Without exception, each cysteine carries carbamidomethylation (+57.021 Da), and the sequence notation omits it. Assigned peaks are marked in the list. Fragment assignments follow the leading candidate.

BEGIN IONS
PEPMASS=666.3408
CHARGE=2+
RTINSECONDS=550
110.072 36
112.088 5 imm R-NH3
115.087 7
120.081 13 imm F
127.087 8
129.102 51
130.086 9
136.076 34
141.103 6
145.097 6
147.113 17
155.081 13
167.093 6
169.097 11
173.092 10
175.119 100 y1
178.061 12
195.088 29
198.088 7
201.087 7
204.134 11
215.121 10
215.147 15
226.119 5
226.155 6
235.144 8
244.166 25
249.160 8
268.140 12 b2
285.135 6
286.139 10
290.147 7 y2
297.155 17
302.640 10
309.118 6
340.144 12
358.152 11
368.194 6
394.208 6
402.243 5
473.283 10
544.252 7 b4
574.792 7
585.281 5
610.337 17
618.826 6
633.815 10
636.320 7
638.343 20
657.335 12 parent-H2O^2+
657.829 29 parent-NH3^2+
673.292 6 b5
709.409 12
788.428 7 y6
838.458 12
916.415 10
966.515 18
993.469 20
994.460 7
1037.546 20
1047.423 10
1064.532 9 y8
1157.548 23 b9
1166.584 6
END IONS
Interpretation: (pyro)-QRFEEQLKDR (prob. 0.98)
Calculated monoisotopic mass: 1330.6630 Da | Bonds covered: 5 of 9 | Protein match: Lysine--tRNA ligase (LOC100844748, I1GQJ1) | Protein positions: 531-540 | Observed mass: 1330.667 Da | Order taken from the database: Q1-R2, F3-E4, Q6-K8

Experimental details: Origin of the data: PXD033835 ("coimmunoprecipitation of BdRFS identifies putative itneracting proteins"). The specimen is from Brachypodium distachyon. Sample details: material: leaf; health: healthy; extract: co-immunoprecipitation eluate, in-gel trypsin digest. enzyme=trypsin. The peptide ions were fragmented by HCD; the mass spectrometer was Q Exactive HF.